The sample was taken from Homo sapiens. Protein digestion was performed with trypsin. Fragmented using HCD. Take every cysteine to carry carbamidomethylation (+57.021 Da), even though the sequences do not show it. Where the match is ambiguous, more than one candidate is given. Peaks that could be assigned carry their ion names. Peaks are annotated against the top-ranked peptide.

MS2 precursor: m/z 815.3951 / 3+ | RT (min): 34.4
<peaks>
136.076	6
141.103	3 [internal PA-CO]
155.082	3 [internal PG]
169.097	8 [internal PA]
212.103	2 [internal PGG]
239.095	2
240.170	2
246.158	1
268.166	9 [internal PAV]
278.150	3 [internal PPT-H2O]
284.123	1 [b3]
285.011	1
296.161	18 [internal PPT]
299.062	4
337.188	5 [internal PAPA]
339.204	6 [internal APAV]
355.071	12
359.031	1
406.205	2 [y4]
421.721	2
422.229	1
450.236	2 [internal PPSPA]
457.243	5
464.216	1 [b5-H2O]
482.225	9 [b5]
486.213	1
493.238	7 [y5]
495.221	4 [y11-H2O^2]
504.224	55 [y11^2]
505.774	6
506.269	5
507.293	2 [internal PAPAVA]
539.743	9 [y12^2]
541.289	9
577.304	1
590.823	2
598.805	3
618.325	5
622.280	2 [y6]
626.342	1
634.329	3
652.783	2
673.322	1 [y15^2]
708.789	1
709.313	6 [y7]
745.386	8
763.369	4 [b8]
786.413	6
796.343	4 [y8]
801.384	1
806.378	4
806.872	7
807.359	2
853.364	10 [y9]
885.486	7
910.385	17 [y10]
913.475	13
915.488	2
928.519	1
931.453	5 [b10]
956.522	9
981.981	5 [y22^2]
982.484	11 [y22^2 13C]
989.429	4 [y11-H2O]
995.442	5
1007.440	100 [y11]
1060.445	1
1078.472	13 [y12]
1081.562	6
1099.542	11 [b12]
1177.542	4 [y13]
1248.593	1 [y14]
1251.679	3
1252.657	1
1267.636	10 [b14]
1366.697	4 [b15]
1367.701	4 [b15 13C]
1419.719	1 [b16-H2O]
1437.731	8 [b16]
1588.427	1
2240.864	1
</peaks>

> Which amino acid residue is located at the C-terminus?
R = arginine.

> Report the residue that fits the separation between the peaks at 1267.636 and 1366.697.
A residue mass of 99.068, that of valine (V), matches the observed gap of 99.061.

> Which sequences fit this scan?
GEPPTPPSPAPAPAVAPGGSSESSSGR [99%]

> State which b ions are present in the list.
b3, b5, b8, b10, b12, b14, b15 and b16.

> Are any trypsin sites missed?
Missed sites: 0.

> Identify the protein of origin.
Protein capicua homolog (CIC, Q96RK0), residues 2196 to 2222.

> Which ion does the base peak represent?
The peak at m/z 1007.440 comes from y11, that is, the last 11 residues (PGGSSESSSGR), charge 1+.